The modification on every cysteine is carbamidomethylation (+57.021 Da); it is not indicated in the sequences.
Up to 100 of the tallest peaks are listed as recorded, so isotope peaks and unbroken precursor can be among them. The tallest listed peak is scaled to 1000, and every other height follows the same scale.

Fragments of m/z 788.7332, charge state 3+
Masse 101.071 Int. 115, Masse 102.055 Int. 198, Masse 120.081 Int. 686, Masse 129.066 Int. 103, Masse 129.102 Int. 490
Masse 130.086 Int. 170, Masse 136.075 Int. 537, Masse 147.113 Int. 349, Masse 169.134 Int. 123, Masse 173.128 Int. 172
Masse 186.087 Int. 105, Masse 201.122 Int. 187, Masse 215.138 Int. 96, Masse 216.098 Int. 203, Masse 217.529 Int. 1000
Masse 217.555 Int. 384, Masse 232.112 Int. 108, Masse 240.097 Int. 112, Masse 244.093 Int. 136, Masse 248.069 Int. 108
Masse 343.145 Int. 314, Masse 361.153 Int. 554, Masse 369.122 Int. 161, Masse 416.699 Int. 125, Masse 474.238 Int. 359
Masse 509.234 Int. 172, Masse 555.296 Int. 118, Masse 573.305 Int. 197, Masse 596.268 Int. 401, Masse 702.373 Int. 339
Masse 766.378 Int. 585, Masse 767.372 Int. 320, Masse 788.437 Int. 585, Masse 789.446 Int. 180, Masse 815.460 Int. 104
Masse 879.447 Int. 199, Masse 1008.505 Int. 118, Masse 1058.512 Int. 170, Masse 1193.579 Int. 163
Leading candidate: CSLLVLENELNAELGLSGASM(ox)K - 99%
Mods: oxidation on M21
Theoretical neutral mass: 2363.1712 Da
Explained intensity: 58%
Cleavages seen: 12 of 21
Annotated peaks: 766.378 = y8+; 361.153 = b3+; 129.102 = y1-H2O+; 596.268 = y6+; 474.238 = b4+; 147.113 = y1+; 702.373 = y8-CH4SO+; 343.145 = b3-H2O+; 216.098 = internal SGA; 879.447 = y9+; 102.055 = imm E; 573.305 = b5+; 201.122 = internal SL; 509.234 = y5+; 173.128 = internal SL-CO; 1058.512 = b9+; 130.086 = y1-NH3+; 1193.579 = y12+; 244.093 = internal EN; 1008.505 = y10+; 555.296 = b5-H2O+; 101.071 = internal GA-CO; 248.069 = b2+; 186.087 = internal NA; 815.460 = y9-CH4SO+; 129.066 = internal GA

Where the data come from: The sample was obtained from Homo sapiens. Conditions of this sample: material: HDL from plasma; clinical group: hemodialysis, non-diabetic. Digest: trypsin. MS instrument: Q Exactive.